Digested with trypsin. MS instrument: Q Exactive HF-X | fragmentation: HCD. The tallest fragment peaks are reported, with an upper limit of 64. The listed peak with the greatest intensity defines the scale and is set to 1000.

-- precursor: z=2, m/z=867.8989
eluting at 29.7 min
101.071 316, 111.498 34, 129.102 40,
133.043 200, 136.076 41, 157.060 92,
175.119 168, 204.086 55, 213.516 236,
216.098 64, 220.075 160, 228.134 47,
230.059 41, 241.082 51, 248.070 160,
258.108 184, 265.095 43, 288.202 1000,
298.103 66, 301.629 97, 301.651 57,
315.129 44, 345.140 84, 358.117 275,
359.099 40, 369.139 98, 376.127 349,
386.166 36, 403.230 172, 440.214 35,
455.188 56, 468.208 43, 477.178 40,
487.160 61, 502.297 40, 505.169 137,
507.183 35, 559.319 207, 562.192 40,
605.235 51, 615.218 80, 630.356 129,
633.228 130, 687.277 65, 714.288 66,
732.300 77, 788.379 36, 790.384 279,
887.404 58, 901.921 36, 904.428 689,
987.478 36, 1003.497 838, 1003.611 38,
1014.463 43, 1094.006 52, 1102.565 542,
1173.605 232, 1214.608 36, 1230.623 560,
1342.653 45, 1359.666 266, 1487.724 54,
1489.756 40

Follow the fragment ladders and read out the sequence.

The precursor's neutral mass is 1733.783 Da, given m/z 867.8989 and charge 2+.

From the C-terminus, the y series, with water plus one proton (19.018) as its origin:
y1 175.119: +156.101 = R
y2 288.202: +113.083 = L/I
y3 403.230: +115.028 = D
y4 502.297: +99.067 = V
y5 559.319: +57.022 = G
y6 630.356: +71.037 = A
y7 790.384: +160.028 = C(+57.02)
y8 904.428: +114.044 = N
y9 1003.497: +99.069 = V
y10 1102.565: +99.068 = V
y11 1173.605: +71.040 = A
y12 1230.623: +57.018 = G
y13 1359.666: +129.043 = E
y14 1487.724: +128.058 = Q
How far from the last y ion to MH+? 247.07 = maybe C(+57.02) + S; order not shown

b ions, from the N-terminus, starting at a proton (1.007):
b2 248.070: +247.063 = maybe C(+57.02) + S; order not shown
b3 376.127: +128.057 = Q
b4 505.169: +129.042 = E
b5 562.192: +57.023 = G
b6 633.228: +71.036 = A
b7 732.300: +99.072 = V

What the steps support is (247.063 Da)QEGAVVNC[+57.0215]AGVDLR; they leave the rest open. Any L could be I.

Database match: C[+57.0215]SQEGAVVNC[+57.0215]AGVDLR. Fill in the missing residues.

- C[+57.0215]S: calculated 247.063, observed 247.063
Whole peptide: calculated 1733.783 Da, measured 1733.783.

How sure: near certain
Explained peaks:
101.071: imm(Q)
133.043: a1+
175.119: y1+
216.098: int SQ
220.075: a2+
228.134: int GAV
230.059: b2-H2O+
248.070: b2+
258.108: int QE
288.202: y2+
315.129: int QEG
345.140: int SQE
358.117: b3-H2O+
359.099: b3-NH3+
376.127: b3+
386.166: int QEGA
403.230: y3+
477.178: a4+
487.160: b4-H2O+
502.297: y4+
505.169: b4+
559.319: y5+
562.192: b5+
605.235: a6+
615.218: b6-H2O+
630.356: y6+
633.228: b6+
714.288: b7-H2O+
732.300: b7+
790.384: y7+
887.404: y8-NH3+
904.428: y8+
1003.497: y9+
1102.565: y10+
1173.605: y11+
1230.623: y12+
1359.666: y13+
1487.724: y14+